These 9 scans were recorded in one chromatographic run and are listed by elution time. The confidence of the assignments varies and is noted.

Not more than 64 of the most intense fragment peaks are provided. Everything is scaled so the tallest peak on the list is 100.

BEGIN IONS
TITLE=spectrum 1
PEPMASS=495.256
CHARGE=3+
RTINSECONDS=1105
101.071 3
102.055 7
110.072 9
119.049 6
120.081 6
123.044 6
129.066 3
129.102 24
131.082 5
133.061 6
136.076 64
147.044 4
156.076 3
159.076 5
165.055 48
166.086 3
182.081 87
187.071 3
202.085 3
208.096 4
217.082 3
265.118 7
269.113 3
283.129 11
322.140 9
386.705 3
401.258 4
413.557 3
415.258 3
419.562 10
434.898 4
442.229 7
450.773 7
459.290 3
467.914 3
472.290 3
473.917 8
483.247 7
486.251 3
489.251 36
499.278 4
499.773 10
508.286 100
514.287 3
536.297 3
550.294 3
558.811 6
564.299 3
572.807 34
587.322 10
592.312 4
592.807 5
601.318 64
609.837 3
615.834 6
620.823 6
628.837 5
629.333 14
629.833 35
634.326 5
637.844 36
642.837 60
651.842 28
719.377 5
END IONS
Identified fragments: 182.081 [y1] | 283.129 [y2] | 415.258 [b7++] | 450.773 [b8++] | 508.286 [b9++] | 572.807 [b10++] | 601.318 [b11++] | 651.842 [b12++] | 265.118 [y2-H2O] | 322.140 [y3-H2O] | 499.278 [b9-H2O++] | 499.773 [b9-NH3++] | 564.299 [b10-NH3++] | 592.312 [b11-H2O++] | 592.807 [b11-NH3++] | 642.837 [b12-H2O++] | 489.251 [p-H2O+++] | 131.082 [internal GT-CO] | 159.076 [internal GT] | 187.071 [internal AD] | 102.055 [immonium E] | 136.076 [immonium Y]
Ranking: {"RKRTSSIADEGTY": "95%"}
PTMs: none | Calculated monoisotopic mass: 1482.7427 Da | Protein match: Unconventional myosin-Va (MYO5A, Q9Y4I1) | Protein's organism: Homo sapiens | Stretches of unproven order: R1-I7

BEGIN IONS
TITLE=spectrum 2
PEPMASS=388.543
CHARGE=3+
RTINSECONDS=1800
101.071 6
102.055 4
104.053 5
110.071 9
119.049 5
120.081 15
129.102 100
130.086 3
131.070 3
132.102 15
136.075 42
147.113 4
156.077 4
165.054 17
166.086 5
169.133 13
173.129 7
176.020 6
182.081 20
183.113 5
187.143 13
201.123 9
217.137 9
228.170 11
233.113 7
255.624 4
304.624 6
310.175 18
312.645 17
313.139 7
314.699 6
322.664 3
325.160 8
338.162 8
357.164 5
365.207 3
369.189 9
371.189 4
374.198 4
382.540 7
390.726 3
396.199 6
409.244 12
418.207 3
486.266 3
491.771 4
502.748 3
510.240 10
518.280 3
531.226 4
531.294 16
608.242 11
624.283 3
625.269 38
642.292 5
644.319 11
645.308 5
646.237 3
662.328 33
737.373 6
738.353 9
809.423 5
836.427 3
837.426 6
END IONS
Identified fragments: 182.081 [y1] | 310.175 [y2] | 409.244 [y3] | 518.280 [y9++] | 642.292 [b6] | 491.771 [b9++] | 325.160 [b3-NH3] | 396.199 [b4-NH3] | 510.240 [b5-NH3] | 255.624 [b5-NH3++] | 624.283 [b6-H2O] | 625.269 [b6-NH3] | 312.645 [b6-H2O++] | 313.139 [b6-NH3++] | 737.373 [b7-H2O] | 738.353 [b7-NH3] | 369.189 [b7-H2O++] | 836.427 [b8-H2O] | 837.426 [b8-NH3] | 101.071 [a1] | 382.540 [p-H2O+++] | 136.075 [immonium Y]
Ranking: {"QGRANDLVKY": "99%"}
PTMs: none | Calculated monoisotopic mass: 1162.6095 Da | Protein match: Melanoma-associated antigen D2 (MAGED2, Q9UNF1) | Protein's organism: Homo sapiens | Stretches of unproven order: G2-D6

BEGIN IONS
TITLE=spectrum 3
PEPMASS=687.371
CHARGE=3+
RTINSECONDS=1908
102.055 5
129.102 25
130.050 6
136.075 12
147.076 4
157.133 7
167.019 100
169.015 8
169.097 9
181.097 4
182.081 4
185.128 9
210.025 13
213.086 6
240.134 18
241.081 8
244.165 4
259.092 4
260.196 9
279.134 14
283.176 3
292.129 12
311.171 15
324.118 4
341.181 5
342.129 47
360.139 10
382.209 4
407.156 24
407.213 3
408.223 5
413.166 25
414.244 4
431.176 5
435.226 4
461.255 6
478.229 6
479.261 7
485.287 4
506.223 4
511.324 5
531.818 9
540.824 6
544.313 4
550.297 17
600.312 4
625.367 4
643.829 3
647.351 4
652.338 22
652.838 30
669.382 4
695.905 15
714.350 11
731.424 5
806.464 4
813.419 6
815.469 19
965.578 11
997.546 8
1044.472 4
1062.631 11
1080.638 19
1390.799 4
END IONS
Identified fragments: nothing assigned
Ranking: unidentified

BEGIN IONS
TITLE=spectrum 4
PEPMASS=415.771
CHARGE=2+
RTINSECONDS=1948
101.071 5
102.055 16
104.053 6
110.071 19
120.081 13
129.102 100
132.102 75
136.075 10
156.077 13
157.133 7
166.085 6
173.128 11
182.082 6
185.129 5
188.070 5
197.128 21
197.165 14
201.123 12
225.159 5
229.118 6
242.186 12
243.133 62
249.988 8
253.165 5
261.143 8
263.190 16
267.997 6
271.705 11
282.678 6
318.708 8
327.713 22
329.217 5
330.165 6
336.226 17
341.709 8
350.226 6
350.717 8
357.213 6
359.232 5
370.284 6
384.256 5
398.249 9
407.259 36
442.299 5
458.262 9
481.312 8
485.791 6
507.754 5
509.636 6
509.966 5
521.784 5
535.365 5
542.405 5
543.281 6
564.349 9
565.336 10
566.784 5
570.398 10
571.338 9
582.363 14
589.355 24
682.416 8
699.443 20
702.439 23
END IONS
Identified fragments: 132.102 [y1] | 261.143 [y2] | 589.355 [y5] | 702.439 [y6] | 242.186 [b2] | 370.284 [b3] | 570.398 [b5] | 699.443 [b6] | 350.226 [b6++] | 243.133 [y2-H2O] | 225.159 [b2-NH3] | 682.416 [b6-NH3] | 341.709 [b6-NH3++] | 542.405 [a5] | 407.259 [p-NH3++] | 329.217 [internal LKS] | 330.165 [internal SLE] | 442.299 [internal LKSL] | 458.262 [internal KSLE] | 102.055 [immonium E]
Ranking: {"KLKSLEI": "35%", "KIKTVEL": "30%", "something else": "35%"}
More than one sequence is compatible with the scan.

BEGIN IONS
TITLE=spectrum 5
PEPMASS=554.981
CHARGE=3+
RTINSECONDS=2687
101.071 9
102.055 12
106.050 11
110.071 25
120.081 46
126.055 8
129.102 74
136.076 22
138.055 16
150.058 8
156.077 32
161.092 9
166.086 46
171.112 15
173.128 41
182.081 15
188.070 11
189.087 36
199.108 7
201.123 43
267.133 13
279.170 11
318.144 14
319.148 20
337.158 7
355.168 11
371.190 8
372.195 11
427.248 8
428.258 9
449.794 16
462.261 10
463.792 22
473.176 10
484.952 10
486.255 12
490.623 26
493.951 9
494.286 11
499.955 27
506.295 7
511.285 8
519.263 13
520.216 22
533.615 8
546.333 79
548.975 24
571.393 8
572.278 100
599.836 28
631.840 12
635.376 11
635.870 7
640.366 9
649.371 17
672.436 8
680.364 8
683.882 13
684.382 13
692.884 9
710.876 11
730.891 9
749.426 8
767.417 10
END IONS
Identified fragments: 166.086 [y1] | 279.170 [y2] | 546.333 [y9++] | 572.278 [b5] | 486.255 [b8++] | 599.836 [b10++] | 649.371 [b11++] | 692.884 [b12++] | 749.426 [b13++] | 120.081 [b2-NH3++] | 640.366 [b11-H2O++] | 683.882 [b12-H2O++] | 548.975 [p-H2O+++] | 684.382 [b12-H2O++ M+1]
Ranking: {"RVSNDKRDVKVSLF": "90%"}
PTMs: none | Calculated monoisotopic mass: 1661.9213 Da | Protein match: Transmembrane protein 14A (TMEM14A, Q9Y6G1) | Protein's organism: Homo sapiens | Stretches of unproven order: R1-D5, K6-D8, V9-K10

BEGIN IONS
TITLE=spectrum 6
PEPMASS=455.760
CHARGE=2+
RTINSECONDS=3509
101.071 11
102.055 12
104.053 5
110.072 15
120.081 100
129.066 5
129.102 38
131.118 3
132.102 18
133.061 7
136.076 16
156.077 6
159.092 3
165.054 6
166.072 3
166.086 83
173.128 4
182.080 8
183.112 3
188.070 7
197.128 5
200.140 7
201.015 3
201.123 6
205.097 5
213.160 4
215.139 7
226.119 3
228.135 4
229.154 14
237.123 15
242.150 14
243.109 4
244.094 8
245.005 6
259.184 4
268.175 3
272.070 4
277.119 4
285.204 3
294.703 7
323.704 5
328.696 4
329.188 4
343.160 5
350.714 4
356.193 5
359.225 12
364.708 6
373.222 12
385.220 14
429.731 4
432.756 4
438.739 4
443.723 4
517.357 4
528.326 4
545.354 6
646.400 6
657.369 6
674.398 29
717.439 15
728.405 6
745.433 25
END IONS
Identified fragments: 166.086 [y1] | 237.123 [y2] | 285.204 [b2] | 545.354 [b4] | 674.398 [b5] | 745.433 [b6] | 373.222 [b6++] | 268.175 [b2-NH3] | 528.326 [b4-NH3] | 657.369 [b5-NH3] | 328.696 [b5-H2O++] | 329.188 [b5-NH3++] | 728.405 [b6-NH3] | 364.708 [b6-NH3++] | 517.357 [a4] | 646.400 [a5] | 717.439 [a6] | 277.119 [internal FE] | 102.055 [immonium E] | 120.081 [immonium F]
Ranking: {"KRIFEAF": "55%", "something else": "45%"}

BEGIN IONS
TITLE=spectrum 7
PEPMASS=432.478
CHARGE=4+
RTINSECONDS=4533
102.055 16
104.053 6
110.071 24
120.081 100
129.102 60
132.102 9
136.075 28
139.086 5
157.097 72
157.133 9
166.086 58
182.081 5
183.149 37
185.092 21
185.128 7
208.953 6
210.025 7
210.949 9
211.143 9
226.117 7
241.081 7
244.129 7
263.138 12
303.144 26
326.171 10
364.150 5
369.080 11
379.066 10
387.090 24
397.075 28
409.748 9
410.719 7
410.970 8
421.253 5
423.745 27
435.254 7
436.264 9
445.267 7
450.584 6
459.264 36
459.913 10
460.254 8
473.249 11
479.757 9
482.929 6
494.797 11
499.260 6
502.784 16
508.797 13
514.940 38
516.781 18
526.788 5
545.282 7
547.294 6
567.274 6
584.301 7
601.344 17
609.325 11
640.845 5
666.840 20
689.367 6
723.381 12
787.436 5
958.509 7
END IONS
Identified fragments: 166.086 [y1] | 303.144 [y2] | 473.249 [y4] | 601.344 [y5] | 958.509 [y9] | 479.757 [y9++] | 545.282 [y10++] | 609.325 [y11++] | 666.840 [y12++] | 723.381 [y13++] | 514.940 [y14+++] | 547.294 [y15+++] | 410.719 [y15++++] | 185.092 [b2] | 157.097 [a2] | 183.149 [internal PL-CO] | 211.143 [internal PL] | 244.129 [internal DK] | 326.171 [internal PLD] | 436.264 [internal KGIH] | 104.053 [immonium M] | 110.071 [immonium H] | 120.081 [immonium F] | 410.970 [y15++++ M+1]
Ranking: {"SPPLDKMGNSVKGIHF": "99%"}
PTMs: none | Calculated monoisotopic mass: 1725.8872 Da | Protein match: Glutaminase kidney isoform, mitochondrial (GLS, O94925) | Protein's organism: Homo sapiens | Stretches of unproven order: G8-V11, G13-I14

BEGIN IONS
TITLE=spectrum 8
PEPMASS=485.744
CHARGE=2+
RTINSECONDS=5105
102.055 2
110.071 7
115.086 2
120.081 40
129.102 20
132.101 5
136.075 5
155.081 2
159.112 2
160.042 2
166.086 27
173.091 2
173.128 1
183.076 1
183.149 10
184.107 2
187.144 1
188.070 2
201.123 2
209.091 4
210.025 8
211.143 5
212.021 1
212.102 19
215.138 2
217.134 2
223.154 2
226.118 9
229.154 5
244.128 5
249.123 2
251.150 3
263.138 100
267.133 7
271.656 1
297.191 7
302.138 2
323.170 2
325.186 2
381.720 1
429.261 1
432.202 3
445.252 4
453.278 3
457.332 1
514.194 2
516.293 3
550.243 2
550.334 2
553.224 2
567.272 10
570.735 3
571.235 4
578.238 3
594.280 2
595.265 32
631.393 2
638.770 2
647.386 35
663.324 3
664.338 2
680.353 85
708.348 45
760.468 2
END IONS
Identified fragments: 166.086 [y1] | 263.138 [y2] | 432.202 [b4] | 595.265 [b5] | 708.348 [b6] | 578.238 [b5-NH3] | 567.272 [a5] | 680.353 [a6] | 183.149 [internal IP-CO] | 211.143 [internal IP] | 120.081 [immonium F] | 136.075 [immonium Y]
Ranking: {"RMSGYIPF": "80%", "something else": "20%"}

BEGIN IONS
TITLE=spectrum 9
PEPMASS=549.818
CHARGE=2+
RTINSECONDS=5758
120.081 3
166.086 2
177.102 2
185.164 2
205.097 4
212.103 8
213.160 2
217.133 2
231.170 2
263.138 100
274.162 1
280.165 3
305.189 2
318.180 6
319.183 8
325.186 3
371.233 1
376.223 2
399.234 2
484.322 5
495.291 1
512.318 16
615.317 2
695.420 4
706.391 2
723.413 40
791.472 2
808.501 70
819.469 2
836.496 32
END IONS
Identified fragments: 166.086 [y1] | 263.138 [y2] | 376.223 [y3] | 399.234 [b3] | 512.318 [b4] | 305.189 [b5++] | 723.413 [b6] | 836.496 [b7] | 495.291 [b4-NH3] | 706.391 [b6-NH3] | 819.469 [b7-NH3] | 484.322 [a4] | 695.420 [a6] | 808.501 [a7] | 212.103 [internal PN] | 325.186 [internal IPN] | 120.081 [immonium F]
Ranking: {"RELIPNIPF": "98%"}
PTMs: none | Calculated monoisotopic mass: 1097.6233 Da | Protein match: Pyruvate carboxylase, mitochondrial (PC, P11498) | Protein's organism: Homo sapiens | Stretches of unproven order: R1-L3

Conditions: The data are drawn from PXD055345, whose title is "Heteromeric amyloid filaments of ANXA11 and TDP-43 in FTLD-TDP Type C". This one is from Homo sapiens. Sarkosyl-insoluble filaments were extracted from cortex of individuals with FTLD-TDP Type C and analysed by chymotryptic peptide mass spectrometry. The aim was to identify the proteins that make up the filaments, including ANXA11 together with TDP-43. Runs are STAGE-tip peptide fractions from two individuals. Experimental condition: material: prefrontal cortex, sarkosyl-insoluble filament extract; clinical group: FTLD-TDP type C; extract: sarkosyl-insoluble, chymotrypsin digest; fraction: 1. Digested with chymotrypsin. Instrument: Q Exactive Plus (fragmentation by HCD).